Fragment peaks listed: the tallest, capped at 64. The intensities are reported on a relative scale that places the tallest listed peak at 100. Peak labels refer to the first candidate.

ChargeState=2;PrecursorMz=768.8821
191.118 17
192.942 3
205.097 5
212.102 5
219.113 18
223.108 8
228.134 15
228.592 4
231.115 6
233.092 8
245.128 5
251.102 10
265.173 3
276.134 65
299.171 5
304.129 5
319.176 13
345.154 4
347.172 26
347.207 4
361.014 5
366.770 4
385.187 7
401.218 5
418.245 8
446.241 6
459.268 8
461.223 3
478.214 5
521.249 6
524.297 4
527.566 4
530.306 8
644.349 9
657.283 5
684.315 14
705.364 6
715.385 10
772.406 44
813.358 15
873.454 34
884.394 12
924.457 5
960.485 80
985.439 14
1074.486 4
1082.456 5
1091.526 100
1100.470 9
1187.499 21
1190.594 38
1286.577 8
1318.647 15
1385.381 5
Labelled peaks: 459.27 y4 | 530.31 y5 +A | 644.35 y6 +N | 715.39 y7 +A | 772.41 y8 +G | 873.45 y9 +T | 960.49 y10 +S | 1091.53 y11 +M | 1190.59 y12 +V | 1318.65 y14 +GA | 219.11 b2 +AF | 276.13 b3 +G | 347.17 b4 +A | 446.24 b5 +V | 191.12 a2 | 319.18 a4 | 418.25 a5 | 205.10 FG internal | 228.13 QV internal | 231.12 VM internal
Likeliest peptide: AFGAVMSTGANAGQVR
Posterior probability: 0.99
Could also be: none close
Formula: C64H105N21O21S
Calculated monoisotopic mass: 1535.7515 Da
Precursor mass error: -1.2 ppm
Intensity explained: 70%
Cleavages seen: 11 of 15
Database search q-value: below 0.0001
From protein: CRISPR-associated protein, TM1801 family (CT1132, Q8KDC2)
Protein positions: 125-140
Precursor neutral mass: 1535.750 Da

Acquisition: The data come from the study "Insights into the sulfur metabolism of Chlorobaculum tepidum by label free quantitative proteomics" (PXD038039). Organism(s): Chlorobaculum tepidum TLS. Sample conditions: material: whole cell lysate; time: 40 hours post incubation. The sample was digested using trypsin. Tandem mass spectra were obtained by HCD.